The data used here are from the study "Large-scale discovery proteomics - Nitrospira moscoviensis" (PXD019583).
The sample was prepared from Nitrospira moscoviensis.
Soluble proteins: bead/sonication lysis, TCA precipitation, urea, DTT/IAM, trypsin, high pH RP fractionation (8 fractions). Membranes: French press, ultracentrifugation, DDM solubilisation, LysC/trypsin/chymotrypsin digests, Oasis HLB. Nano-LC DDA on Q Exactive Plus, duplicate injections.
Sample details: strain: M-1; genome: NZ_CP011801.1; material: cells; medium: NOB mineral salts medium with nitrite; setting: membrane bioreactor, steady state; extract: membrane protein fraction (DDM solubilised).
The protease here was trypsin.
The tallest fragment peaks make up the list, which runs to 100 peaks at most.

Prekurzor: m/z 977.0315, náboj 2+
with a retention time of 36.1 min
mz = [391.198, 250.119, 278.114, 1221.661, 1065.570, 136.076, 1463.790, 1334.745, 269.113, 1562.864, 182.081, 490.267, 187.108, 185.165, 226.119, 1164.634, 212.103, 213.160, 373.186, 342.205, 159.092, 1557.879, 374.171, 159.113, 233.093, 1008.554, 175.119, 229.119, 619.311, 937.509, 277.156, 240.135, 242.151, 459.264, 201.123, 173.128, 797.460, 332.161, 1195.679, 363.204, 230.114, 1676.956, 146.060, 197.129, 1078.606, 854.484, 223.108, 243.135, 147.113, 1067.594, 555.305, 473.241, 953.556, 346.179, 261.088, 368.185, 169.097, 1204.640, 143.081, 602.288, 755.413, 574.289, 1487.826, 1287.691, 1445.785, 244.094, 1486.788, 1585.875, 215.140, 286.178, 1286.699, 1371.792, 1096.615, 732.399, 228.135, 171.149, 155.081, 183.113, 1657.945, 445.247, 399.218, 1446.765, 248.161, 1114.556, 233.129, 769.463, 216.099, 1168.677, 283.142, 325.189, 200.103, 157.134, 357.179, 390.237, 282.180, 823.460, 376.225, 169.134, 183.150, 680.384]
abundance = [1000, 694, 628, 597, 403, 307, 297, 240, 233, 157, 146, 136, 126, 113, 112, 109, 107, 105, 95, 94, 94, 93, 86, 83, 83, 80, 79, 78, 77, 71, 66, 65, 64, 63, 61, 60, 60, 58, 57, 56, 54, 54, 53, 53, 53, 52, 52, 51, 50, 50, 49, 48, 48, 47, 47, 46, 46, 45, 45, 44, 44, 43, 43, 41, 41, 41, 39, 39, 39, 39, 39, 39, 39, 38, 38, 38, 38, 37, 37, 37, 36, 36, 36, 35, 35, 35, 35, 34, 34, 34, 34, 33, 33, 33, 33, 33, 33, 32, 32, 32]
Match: NYLVELGVGANRLSVVSY
How sure: 99%
Elemental formula: C88H141N23O27
Calculated mass: 1952.0367 Da
Precursor error: +6.0 ppm
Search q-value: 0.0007
From protein: Peptidoglycan-associated protein (pal, A0A0K2GHI3)
Location: 200-217
Observed mass: 1952.048 Da
Stretches of unproven order: N1-Y2, L13-S14
Peak annotations:
- immonium Y, 136.076
- SV-CO internal, 159.113
- SV-H2O internal, 169.097
- LS-CO internal, 173.128
- y1, 182.081
- LS-H2O internal, 183.113
- LV-CO internal, 185.165
- SV internal, 187.108
- LS internal, 201.123
- LV internal, 213.160
- EL-CO internal, 215.140
- VGA internal, 228.135
- VE internal, 229.119
- EL internal, 243.135
- a2, 250.119
- b2-NH3, 261.088
- y2, 269.113
- YL internal, 277.156
- b2, 278.114
- SVV internal, 286.178
- LVE internal, 342.205
- a3, 363.204
- y3, 368.185
- b3-H2O, 373.186
- b3-NH3, 374.171
- YLV internal, 376.225
- b3, 391.198
- b4-NH3, 473.241
- b4, 490.267
- b5-NH3, 602.288
- b5, 619.311
- b6, 732.399
- y7, 823.460
- y8, 937.509
- y9, 1008.554
- y10, 1065.570
- y11, 1164.634
- y12-NH3, 1204.640
- y12, 1221.661
- b12, 1286.699
- b12 M+1, 1287.691
- y13, 1334.745
- y14-H2O, 1445.785
- y14-NH3, 1446.765
- y14, 1463.790
- b14, 1486.788
- a15, 1557.879
- y15, 1562.864
- b15, 1585.875
- y16-H2O, 1657.945